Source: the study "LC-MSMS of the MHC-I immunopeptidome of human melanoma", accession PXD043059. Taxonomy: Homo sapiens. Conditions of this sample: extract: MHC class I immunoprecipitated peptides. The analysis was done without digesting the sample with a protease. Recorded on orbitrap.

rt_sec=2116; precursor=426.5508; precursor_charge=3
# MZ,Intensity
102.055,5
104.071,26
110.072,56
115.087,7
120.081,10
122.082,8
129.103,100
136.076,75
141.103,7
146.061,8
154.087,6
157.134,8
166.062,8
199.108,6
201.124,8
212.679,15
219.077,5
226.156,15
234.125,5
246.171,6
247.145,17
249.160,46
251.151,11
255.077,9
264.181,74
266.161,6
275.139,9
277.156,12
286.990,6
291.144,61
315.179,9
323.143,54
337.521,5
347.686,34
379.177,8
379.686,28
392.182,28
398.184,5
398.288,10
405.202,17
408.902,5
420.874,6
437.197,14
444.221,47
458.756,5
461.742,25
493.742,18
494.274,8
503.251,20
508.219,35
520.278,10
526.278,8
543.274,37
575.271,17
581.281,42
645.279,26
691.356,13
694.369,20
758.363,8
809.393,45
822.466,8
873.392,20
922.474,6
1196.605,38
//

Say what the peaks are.
102.055 [imm E] | 110.072 [imm H] | 136.076 [imm Y] | 275.139 [b2-NH3] | 291.144 [y5-CH4SO^2] | 315.179 [y3-CH4SO] | 323.143 [y5^2] | 347.686 [y6-CH4SO^2] | 379.177 [y3] | 379.686 [y6^2] | 392.182 [internal YLD] | 405.202 [y7-CH4SO^2] | 420.874 [precursor-NH3^3] | 437.197 [y7^2] | 444.221 [y4-CH4SO] | 461.742 [y8-CH4SO^2] | 493.742 [y8^2] | 503.251 [b4-NH3] | 508.219 [y4] | 520.278 [b4] | 543.274 [y9-CH4SO^2] | 575.271 [y9^2] | 581.281 [y5-CH4SO] | 645.279 [y5] | 694.369 [y6-CH4SO] | 758.363 [y6] | 809.393 [y7-CH4SO] | 873.392 [y7] | 922.474 [y8-CH4SO]

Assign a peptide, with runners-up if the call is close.
1. KYLDIHERM[Oxidation]G (confidence 0.99)